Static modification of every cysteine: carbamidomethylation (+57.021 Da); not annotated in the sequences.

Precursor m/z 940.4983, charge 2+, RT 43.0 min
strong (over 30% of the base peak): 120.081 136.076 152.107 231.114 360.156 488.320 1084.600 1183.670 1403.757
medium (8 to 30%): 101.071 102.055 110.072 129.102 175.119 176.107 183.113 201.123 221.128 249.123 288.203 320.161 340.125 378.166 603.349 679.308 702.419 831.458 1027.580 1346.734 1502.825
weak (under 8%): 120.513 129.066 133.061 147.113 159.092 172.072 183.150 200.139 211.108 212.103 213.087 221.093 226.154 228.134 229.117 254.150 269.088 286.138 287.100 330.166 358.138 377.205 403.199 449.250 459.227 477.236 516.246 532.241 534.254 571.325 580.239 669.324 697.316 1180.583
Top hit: FTEVGYVGK(+68.03)EVDSIIR
Probability correct: 99%
PTMs: crotonylation on K9; Matched intensity: 75%; Protein match: ATP-dependent protease ATPase subunit HslU (hslU, P0A6H6); Location: 86-101; Observed mass: 1878.982 Da; Order not fixed by the main ion series: F1-T2, S13-I14
Identified fragments: imm(E) 102.055, imm(F) 120.081, imm(Y) 136.076, y1 175.119, int. SI-18 183.113, int. SI 201.123, int. EV-18 211.108, int. GY 221.093, a2 221.128, int. GK(+68.03)-28 226.154, int. EV 229.117, b2-18 231.114, b2 249.123, int. GK(+68.03) 254.150, int. EVG 286.138, y2 288.203, int. VGY 320.161, int. TEV 330.166, b3-18 360.156, b3 378.166, b4-18 459.227, b4 477.236, y4 488.320, b5-18 516.246, b5 534.254, y5 603.349, a6 669.324, b6-18 679.308, b6 697.316, y6 702.419, y7 831.458, y8 1027.580, y9 1084.600, y10 1183.670, y11 1346.734, y12 1403.757, y13 1502.825

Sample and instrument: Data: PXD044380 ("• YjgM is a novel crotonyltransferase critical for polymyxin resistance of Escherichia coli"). The biological material was derived from Escherichia coli. Experimental condition: material: whole-cell protein; genotype: wild type; extract: crotonyl-lysine peptide enrichment. Digestion: trypsin. Fragmentation by HCD; spectra measured on Q Exactive.